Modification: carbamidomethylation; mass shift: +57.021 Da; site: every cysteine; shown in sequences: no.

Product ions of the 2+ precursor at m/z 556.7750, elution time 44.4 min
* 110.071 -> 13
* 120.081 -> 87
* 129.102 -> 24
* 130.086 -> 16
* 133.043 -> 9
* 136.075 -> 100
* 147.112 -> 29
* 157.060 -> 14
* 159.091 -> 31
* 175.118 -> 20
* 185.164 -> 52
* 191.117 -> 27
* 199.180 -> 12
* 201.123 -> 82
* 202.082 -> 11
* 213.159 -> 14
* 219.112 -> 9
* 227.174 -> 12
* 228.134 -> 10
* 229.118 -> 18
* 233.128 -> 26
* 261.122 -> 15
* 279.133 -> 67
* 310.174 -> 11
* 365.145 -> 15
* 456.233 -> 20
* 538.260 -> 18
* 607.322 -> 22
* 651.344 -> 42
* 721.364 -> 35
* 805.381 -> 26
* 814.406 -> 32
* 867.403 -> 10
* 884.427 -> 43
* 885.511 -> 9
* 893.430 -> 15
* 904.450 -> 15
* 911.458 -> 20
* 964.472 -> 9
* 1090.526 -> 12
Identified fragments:
* 136.075 = imm. Y
* 175.118 = y1
* 201.123 = a2
* 229.118 = b2
* 365.145 = int. YNS
* 607.322 = y5
* 721.364 = y6
* 867.403 = y7-NH3
* 884.427 = y7
Top candidate: DIYNSTLMR (confidence 99%)
Theoretical neutral mass: 1111.5332 Da; Explained intensity: 33%; Observed mass: 1111.535 Da; Order taken from the database: D1-I2, S5-M8

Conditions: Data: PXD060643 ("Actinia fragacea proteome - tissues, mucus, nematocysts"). Origin (species): Actinia fragacea. Sample conditions: material: nematocysts; extract: SDT buffer protein extract, trypsin digest. Protease used: trypsin. These spectra were measured on Q Exactive HF.